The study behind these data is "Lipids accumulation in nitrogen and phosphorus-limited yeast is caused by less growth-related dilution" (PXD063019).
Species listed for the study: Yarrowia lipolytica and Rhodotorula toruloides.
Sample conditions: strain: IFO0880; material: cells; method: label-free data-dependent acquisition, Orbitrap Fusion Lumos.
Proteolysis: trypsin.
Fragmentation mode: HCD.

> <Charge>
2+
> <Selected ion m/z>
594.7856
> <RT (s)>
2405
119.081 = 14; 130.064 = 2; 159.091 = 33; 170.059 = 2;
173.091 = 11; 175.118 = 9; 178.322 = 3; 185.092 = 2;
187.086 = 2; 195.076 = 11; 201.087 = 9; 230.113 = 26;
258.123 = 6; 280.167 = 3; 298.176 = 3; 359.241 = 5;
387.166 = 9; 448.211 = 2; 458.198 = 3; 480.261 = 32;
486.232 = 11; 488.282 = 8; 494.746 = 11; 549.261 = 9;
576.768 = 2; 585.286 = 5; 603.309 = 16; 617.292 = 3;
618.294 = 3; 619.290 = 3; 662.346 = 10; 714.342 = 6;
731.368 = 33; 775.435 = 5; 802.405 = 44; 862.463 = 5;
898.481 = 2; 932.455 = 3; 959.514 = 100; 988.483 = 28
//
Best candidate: AEWAQDEALR
Match confidence: very strong, 99%
Competing matches: none found
Chemical formula: C51H77N15O18 | Share of listed intensity explained: 49% | Neutral mass: 1187.557 Da
Fragment ions: 159.091: imm(W), 173.091: a2, 175.118: y1, 201.087: b2, 258.123: WA internal, 359.241: y3, 387.166: b3, 458.198: b4, 486.232: y8-17^2, 488.282: y4, 494.746: y8^2, 603.309: y5, 714.342: y6-17, 731.368: y6, 802.405: y7, 988.483: y8
Apparently also in the isolation window: TQPSLLTASDR/2 at m/z 594.81, with 230.113: b2, 448.211: y4, 549.261: y5, 662.346: y6, 775.435: y7, 862.463: y8, 959.514: y9